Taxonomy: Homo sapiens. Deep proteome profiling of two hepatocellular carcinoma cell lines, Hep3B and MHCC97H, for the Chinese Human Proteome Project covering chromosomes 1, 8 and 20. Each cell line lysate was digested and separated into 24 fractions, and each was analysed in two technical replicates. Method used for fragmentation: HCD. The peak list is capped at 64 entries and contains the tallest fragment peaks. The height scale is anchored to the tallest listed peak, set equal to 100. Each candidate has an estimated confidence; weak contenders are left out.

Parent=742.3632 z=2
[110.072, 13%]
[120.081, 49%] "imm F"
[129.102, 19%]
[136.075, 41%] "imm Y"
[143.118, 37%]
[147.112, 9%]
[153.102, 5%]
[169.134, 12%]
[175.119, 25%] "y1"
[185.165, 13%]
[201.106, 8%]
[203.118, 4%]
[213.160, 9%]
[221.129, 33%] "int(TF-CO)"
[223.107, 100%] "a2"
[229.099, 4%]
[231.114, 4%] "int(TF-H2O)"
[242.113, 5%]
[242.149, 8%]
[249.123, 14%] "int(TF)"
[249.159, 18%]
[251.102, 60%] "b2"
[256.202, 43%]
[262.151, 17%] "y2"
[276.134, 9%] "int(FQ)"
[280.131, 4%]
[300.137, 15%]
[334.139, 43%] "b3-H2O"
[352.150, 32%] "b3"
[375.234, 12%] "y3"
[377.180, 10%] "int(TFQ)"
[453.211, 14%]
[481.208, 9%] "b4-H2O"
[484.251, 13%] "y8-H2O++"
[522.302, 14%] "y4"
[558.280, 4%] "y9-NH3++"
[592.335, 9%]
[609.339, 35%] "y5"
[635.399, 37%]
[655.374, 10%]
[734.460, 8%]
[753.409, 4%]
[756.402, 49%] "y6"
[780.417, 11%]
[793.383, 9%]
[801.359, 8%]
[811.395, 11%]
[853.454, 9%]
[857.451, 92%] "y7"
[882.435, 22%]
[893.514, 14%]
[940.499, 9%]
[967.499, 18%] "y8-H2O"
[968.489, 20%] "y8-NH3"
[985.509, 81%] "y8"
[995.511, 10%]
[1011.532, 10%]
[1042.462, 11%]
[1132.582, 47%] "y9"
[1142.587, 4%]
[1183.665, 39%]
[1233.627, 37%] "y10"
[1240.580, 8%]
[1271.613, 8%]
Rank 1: SYTFQTFSFLSR, 0.99
Mods: none; Molecular formula: C70H98N16O20; Intensity explained: 64%; Bonds covered: 10 of 11; Protein: Deoxyguanosine kinase, mitochondrial (DGUOK, Q16854); Position in protein: 107-118; Taxon: Homo sapiens; Neutral mass: 1482.712 Da; Stretches of unproven order: S1-Y2